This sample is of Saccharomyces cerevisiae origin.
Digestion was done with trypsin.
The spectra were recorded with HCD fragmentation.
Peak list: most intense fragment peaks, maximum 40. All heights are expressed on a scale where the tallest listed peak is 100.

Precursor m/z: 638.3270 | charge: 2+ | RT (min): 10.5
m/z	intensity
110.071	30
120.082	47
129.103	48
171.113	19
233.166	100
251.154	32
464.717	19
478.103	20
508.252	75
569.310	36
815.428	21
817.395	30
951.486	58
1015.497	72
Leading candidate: FIPTTM[Oxidation]PSHTK (confidence 0.90)
Error: +5.1 ppm; Explained intensity: 82%; Bond coverage: 3 of 10; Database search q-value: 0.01; Protein: Mitochondrial inner membrane i-AAA protease supercomplex subunit MGR1 (MGR1, P25573); Location: 384-394; Order not shown by the fragments: F1-I2, P3-T4, T5-M6, P7-K11
Peak labels:
- 569.310: y5+
- 817.395: y7+
- 1015.497: y9+
- 508.252: y9++
- 129.103: y1-H2O+
- 951.486: y9-CH4SO+
- 233.166: a2+
- 110.071: H immonium
- 120.082: F immonium